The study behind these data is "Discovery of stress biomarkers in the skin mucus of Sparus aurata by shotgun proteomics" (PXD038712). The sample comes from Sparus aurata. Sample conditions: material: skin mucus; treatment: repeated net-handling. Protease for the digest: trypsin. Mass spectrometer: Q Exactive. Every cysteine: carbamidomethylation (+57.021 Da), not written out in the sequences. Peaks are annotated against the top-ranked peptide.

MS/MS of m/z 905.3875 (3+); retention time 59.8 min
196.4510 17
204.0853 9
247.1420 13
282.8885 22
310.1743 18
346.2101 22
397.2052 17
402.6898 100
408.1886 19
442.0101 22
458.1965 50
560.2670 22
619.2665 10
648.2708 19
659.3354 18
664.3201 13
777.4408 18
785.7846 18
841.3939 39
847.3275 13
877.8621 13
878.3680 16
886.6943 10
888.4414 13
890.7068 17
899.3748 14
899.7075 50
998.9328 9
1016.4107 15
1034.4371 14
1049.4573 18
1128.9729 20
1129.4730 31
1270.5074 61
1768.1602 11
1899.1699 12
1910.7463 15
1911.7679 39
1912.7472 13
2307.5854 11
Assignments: 648.27 = y5, 402.69 = y6++, 877.86 = y14++, 1128.97 = y18++, 458.20 = b4, 847.33 = b7, 1910.75 = b16, 1270.51 = b21++, 1016.41 = y8-NH3, 899.37 = prec-H2O+++, 899.71 = prec-NH3+++, 878.37 = y14++ isotope, 1129.47 = y18++ isotope
Leading candidate: GREDCTQINSGNYWNDRPCTDR (prob. 0.90)
Modifications: only the fixed ones; Cleavages seen: 6 of 21; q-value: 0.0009; Source protein: Galactose-specific lectin nattectin-like (LOC115584950, A0A671U3V0); Residues: 130-151; Organism: Sparus aurata; Order not fixed by the main ion series: G1-D4, C5-Q7, N9-D16, P18-D21